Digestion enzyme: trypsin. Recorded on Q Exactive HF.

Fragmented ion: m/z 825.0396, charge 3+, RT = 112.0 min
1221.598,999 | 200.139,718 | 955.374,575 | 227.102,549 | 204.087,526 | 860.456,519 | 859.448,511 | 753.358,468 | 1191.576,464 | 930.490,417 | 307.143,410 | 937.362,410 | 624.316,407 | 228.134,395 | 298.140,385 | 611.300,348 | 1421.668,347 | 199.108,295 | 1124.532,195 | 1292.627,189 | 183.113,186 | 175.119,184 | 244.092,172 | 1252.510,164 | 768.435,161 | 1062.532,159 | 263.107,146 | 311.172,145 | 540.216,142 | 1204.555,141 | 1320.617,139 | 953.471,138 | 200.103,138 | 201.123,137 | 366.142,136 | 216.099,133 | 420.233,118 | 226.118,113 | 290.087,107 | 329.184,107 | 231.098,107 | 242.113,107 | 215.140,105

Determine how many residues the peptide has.
Its length is 22 residues.

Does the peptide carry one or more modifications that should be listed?
Yes, the peptide carries carbamidomethylation on C6 and carbamidomethylation on C21.

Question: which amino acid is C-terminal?
The residue is lysine (K).

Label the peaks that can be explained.
307.143,y2
420.233,y3
624.316,y5
753.358,y6
953.471,y8
1124.532,y10
1221.598,y11
611.300,y11^2
1292.627,y12
1421.668,y13
540.216,b4
955.374,b8
1252.510,b11
1204.555,y11-NH3
937.362,b8-H2O
183.113,int SI-H2O
199.108,int TP
201.123,int SI
226.118,int APG
227.102,int PE
298.140,int PEA

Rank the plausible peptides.
WHESPC(+57.02)GTPEAPGNSIEGFLC(+57.02)K [highly likely]

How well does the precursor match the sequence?
With a calculated m/z of 825.0352, the error comes to +5.3 ppm.

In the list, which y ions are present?
y2, y3, y5, y6, y8, y10, y11, y12 and y13.

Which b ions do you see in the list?
b4, b8 and b11.